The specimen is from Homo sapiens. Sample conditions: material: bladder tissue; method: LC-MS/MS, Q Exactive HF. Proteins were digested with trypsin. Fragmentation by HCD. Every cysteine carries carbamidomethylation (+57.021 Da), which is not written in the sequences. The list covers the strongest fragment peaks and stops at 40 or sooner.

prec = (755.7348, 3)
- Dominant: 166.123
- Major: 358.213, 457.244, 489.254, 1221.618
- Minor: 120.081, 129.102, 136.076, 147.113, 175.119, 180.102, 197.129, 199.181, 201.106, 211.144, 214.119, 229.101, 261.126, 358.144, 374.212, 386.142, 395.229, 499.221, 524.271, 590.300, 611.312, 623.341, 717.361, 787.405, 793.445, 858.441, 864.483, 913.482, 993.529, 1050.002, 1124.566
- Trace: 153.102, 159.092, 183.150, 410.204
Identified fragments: 120.08: immonium F | 129.10: y1-H2O | 147.11: y1 | 197.13: b2-CH4SO | 261.13: b2 | 358.14: int PME | 374.21: b3 | 395.23: y3 | 524.27: y4 | 611.31: y11 2+ | 623.34: y5 | 717.36: b7 | 793.45: y7 | 864.48: y8 | 913.48: b9-H2O | 993.53: y9 | 1124.57: y10 | 1221.62: y11
Sequences that fit:
1. LM[+15.9949]ISAGQLTLPMEAGLVEFTK (confident)
Elemental formula: C101H169N23O31S2 | Theoretical neutral mass: 2264.1796 Da | Mass error: +1.3 ppm | Organism: Homo sapiens | Measured neutral mass: 2264.183 Da | Order not shown by the fragments: L1-M2, S4-Q7, L8-L10, G15-L16, F19-T20